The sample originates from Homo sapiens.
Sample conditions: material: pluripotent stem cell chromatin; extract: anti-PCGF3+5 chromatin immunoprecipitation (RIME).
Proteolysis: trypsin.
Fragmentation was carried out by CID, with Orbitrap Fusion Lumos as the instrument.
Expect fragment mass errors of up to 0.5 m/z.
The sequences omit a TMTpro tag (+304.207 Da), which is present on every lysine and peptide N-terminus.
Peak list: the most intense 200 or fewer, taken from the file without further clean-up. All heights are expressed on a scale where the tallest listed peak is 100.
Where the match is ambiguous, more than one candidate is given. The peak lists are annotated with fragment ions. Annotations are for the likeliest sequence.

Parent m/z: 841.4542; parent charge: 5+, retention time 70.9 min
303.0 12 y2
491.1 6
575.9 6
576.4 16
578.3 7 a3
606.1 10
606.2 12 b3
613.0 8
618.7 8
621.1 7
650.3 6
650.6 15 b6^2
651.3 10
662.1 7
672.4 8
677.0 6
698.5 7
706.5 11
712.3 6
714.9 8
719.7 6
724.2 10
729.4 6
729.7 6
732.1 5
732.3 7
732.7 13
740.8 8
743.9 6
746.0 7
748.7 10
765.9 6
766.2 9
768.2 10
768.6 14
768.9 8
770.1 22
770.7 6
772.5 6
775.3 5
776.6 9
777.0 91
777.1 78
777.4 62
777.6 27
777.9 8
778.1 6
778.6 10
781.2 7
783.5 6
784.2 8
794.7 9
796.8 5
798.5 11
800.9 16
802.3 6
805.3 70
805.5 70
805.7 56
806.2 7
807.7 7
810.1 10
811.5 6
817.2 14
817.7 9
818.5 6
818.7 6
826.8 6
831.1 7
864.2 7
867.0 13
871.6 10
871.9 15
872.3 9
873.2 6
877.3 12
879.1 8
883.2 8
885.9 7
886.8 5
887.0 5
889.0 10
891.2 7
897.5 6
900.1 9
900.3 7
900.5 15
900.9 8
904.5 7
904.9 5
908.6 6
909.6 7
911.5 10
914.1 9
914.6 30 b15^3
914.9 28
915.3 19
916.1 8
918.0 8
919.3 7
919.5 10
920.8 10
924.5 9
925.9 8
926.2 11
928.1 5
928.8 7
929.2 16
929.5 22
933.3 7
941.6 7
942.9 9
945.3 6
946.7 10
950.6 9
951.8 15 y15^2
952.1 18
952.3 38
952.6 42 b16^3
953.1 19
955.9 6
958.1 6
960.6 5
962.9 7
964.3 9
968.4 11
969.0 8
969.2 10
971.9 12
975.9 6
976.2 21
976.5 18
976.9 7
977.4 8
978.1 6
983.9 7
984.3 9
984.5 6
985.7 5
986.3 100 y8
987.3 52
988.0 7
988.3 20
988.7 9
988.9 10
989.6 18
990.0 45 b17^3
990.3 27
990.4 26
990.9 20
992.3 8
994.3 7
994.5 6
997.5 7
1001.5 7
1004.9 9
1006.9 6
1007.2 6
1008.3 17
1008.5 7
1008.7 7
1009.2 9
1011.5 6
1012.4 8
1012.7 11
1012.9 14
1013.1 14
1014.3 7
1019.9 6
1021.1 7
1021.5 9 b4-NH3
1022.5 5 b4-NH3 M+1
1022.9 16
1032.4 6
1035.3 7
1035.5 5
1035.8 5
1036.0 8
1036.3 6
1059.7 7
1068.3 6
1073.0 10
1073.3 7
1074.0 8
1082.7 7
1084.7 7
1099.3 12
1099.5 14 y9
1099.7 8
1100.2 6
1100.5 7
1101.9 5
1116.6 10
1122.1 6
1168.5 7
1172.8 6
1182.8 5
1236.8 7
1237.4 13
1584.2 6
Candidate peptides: {"ADN(deam)KFNKEQQNAFYEILHLPNLTEEQR": "possible, 40%", "ADNKFNKEQQNAFYEILHLPNLTEEQR isolated at M+1": "unlikely, 25%", "ADNKFN(deam)KEQQNAFYEILHLPNLTEEQR": "unlikely, 15%", "ADNKFNKEQQN(deam)AFYEILHLPNLTEEQR": "unlikely, 5%"}
From protein: Immunoglobulin G-binding protein A (spa, P38507)
Precursor neutral mass: 4202.235 Da